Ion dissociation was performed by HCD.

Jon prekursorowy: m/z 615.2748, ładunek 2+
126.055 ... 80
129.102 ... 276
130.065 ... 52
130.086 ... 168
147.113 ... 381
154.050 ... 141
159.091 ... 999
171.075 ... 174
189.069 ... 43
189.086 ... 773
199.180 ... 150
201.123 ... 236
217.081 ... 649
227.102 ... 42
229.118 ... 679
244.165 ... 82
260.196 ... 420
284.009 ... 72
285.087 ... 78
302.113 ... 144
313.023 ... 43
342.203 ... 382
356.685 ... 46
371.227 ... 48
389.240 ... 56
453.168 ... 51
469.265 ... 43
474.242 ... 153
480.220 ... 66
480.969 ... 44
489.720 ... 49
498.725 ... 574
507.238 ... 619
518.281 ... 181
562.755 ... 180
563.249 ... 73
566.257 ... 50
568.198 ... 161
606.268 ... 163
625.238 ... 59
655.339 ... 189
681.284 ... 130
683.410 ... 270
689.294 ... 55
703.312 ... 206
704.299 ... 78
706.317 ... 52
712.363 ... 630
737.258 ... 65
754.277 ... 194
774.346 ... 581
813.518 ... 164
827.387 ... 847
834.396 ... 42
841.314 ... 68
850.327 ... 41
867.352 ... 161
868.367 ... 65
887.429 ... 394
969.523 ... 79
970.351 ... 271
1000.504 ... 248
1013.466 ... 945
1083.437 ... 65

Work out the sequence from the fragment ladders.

The precursor at m/z 615.2748, charge 2+, has a neutral mass of 1228.535 Da.

y ions, from the C-terminus, starting at water plus a proton (19.018):
y1 147.113: +128.095 = K
y2 260.196: +113.083 = L/I
y3 389.240: +129.044 = E
y4 518.281: +129.041 = E
y5 655.339: +137.058 = H
y6 712.363: +57.024 = G
y7 827.387: +115.024 = D
y8 1013.466: +186.079 = W
The gap from the last y ion to the whole peptide (MH+) is 216.08, which corresponds to a gap that could be D + T, or E + S

b-ion ladder, read starting at the N-terminus, from a single proton (1.007):
b2 217.081: +216.074 = a gap that could be D + T, or E + S
b 841.314: +624.233 = a stretch that the mass alone does not identify
b 970.351: +129.037 = E
b 1083.437: +113.086 = L/I
Delta mass, final b ion to full peptide (MH+ minus water): 128.09 = K

Together the steps give [gap 216.074]WDGHEELK, with each open stretch written as its mass. Read L as L or I.

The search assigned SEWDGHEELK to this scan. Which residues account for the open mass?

216.074 = SE (calculated 216.075)
Whole peptide: calculated 1228.536 Da, measured 1228.535.

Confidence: 99%
Matched peaks:
ion	m/z
y1-H2O	129.102
y1-NH3	130.086
y1	147.113
W immonium	159.091
a2	189.086
b2	217.081
y2	260.196
int WD	302.113
y6 2+	356.685
y3-H2O	371.227
y3	389.240
y8-NH3 2+	498.725
y8 2+	507.238
y4	518.281
y9-H2O 2+	562.755
y9-NH3 2+	563.249
precursor-H2O 2+	606.268
y5	655.339
y6	712.363
y7	827.387
b7	841.314
b8	970.351
y8	1013.466
b9	1083.437